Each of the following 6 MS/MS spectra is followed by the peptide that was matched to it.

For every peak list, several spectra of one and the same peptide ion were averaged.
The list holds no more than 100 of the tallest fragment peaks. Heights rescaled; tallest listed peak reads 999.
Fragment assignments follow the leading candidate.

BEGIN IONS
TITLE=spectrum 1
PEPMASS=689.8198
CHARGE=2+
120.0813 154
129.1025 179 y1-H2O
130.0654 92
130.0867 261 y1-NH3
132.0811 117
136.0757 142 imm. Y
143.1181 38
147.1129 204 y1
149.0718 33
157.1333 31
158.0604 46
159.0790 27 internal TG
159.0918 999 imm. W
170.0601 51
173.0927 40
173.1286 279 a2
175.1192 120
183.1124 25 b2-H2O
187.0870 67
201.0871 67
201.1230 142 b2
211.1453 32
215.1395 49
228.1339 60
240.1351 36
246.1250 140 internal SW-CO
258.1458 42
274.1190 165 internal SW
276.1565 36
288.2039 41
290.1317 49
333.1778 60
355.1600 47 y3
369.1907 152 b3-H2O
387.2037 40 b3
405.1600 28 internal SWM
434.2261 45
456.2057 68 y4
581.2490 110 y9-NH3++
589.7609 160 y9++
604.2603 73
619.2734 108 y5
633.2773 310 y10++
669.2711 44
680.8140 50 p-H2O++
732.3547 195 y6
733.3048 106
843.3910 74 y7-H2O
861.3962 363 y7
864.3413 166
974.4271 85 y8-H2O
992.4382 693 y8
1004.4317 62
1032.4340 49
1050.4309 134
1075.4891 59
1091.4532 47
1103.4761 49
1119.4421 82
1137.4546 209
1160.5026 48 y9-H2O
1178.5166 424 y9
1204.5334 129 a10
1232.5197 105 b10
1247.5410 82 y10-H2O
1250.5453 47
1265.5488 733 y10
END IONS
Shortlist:
1. ISWMEIYTGEK with a sodium ion in place of a proton (+21.982 Da); the site is not settled - secure

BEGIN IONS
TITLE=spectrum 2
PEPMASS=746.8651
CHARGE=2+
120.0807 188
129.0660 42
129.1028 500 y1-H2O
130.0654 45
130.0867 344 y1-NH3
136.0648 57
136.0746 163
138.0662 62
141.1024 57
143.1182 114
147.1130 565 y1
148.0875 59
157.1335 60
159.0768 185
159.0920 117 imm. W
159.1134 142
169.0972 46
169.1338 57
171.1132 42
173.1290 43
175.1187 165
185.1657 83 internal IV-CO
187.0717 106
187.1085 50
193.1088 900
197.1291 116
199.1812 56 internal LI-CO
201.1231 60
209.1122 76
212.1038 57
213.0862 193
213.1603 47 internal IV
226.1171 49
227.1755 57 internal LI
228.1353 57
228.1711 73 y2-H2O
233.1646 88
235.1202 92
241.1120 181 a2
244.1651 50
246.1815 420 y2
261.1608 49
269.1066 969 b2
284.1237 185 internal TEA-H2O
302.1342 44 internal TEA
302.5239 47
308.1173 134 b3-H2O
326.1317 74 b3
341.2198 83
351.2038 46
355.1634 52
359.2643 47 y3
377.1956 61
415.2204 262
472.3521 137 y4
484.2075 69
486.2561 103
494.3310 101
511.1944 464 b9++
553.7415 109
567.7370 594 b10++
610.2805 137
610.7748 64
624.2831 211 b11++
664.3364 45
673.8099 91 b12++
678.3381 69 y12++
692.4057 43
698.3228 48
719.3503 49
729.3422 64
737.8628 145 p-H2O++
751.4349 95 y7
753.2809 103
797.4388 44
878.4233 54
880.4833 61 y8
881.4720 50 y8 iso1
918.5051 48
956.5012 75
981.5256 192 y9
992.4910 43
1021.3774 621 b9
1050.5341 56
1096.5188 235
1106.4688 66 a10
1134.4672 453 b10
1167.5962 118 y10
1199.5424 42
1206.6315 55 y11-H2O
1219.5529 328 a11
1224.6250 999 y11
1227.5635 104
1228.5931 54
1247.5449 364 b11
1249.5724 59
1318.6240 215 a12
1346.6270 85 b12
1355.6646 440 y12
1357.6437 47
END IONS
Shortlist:
1. HMGWTEAADLIVK + a sodium ion in place of a proton (+21.982 Da) (site open) - secure

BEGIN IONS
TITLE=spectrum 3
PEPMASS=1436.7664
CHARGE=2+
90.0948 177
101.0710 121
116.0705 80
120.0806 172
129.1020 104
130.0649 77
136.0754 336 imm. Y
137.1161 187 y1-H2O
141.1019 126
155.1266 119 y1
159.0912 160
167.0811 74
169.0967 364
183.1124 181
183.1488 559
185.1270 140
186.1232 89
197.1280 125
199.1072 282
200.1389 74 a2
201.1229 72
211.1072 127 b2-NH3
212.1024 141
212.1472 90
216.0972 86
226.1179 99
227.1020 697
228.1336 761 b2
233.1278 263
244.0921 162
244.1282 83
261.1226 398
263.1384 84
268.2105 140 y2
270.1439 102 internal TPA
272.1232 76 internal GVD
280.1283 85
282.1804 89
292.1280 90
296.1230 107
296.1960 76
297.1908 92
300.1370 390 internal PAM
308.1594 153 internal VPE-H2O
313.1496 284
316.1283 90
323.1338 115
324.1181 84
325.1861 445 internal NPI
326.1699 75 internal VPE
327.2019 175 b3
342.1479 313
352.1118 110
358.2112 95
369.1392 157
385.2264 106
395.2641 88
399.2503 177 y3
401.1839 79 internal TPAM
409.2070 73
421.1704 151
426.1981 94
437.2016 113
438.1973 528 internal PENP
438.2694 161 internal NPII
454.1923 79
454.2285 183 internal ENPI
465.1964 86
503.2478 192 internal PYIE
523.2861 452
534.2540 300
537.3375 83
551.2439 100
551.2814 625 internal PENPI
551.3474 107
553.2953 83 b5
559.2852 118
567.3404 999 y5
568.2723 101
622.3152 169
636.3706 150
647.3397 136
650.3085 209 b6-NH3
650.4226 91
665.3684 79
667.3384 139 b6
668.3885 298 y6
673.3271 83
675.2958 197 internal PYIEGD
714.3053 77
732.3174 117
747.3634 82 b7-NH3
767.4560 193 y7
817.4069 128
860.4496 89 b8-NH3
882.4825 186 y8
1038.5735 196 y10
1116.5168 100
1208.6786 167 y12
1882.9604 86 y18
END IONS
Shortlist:
1. LNVPENPIIPYIEGDGIGVDVTPAMLK[+8.0142] - secure
Residues the ladder does not order: L1-N2, P4-E5, P7-I9, P10-D15, G16-I17, G18-V19, P23-A24

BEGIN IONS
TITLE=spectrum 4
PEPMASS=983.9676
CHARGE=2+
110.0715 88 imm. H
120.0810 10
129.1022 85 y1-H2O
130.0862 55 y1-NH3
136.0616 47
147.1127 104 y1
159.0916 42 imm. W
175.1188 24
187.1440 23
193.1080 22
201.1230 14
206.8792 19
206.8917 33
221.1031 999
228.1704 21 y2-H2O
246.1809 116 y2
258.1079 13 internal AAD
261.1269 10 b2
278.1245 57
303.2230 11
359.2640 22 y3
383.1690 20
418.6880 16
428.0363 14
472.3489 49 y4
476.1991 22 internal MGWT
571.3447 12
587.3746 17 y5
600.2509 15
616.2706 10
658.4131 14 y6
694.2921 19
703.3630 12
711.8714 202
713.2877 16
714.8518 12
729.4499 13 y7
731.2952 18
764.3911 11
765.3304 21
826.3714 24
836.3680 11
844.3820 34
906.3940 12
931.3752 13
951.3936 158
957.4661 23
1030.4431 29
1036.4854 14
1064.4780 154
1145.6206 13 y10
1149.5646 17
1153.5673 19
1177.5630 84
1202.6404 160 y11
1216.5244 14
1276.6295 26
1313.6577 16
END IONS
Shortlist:
1. M[+15.9949]LRH[+79.9663]MGWTEAADLIVK - probable
2. MLRH[+79.9663]M[+15.9949]GWTEAADLIVK - outside chance
Residues the ladder does not order: M1-L2, R3-M5, W7-E9

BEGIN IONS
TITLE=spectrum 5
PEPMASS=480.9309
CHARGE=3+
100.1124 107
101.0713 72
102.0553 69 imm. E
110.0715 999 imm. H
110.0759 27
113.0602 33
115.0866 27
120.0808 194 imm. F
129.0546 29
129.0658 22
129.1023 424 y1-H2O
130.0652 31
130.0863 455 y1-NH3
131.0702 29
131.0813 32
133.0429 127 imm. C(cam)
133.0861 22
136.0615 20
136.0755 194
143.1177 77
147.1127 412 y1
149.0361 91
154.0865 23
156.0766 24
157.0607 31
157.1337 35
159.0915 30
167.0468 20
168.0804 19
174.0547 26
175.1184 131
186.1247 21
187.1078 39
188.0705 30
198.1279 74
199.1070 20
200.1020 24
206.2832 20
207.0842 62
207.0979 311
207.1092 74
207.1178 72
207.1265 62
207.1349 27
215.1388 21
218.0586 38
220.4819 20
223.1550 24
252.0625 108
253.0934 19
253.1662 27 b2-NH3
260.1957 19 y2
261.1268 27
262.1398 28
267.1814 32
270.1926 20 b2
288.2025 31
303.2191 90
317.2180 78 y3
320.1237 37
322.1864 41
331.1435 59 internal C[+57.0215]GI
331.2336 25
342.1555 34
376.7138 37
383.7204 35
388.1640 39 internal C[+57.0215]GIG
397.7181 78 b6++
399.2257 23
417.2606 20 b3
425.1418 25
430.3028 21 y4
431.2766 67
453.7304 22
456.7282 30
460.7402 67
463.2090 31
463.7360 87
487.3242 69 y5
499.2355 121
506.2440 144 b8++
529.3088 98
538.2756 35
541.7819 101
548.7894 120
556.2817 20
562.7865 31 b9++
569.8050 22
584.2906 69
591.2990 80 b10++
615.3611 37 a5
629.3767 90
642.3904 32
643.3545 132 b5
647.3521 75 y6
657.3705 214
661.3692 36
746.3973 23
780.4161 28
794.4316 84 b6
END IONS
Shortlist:
1. IRFPEH[+14.0157]C[+57.0215]GIGIK - secure
Residues the ladder does not order: I1-R2, P4-E5

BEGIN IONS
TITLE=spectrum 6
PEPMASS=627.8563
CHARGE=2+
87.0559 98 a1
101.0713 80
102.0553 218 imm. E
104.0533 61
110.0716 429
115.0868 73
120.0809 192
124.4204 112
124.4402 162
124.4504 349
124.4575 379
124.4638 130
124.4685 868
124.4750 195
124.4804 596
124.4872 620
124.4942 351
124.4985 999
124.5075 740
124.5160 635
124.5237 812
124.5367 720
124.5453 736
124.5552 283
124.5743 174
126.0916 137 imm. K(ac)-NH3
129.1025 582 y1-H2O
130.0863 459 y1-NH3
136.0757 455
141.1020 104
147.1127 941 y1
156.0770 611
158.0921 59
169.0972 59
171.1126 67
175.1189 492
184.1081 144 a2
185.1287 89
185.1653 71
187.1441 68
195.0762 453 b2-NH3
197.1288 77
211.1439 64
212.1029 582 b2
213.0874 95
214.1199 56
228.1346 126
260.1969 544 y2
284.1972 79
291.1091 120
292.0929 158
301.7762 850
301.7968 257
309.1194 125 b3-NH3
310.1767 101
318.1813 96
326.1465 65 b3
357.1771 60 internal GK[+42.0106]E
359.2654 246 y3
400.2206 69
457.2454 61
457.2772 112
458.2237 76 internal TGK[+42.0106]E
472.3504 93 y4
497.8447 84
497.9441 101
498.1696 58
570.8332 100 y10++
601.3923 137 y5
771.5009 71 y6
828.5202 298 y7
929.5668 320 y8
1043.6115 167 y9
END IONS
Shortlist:
1. NPNTGK[+42.0106]EIVIK - secure
Residues the ladder does not order: none

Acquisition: The sample material stems from Escherichia coli. The technique used to fragment the peptides was HCD.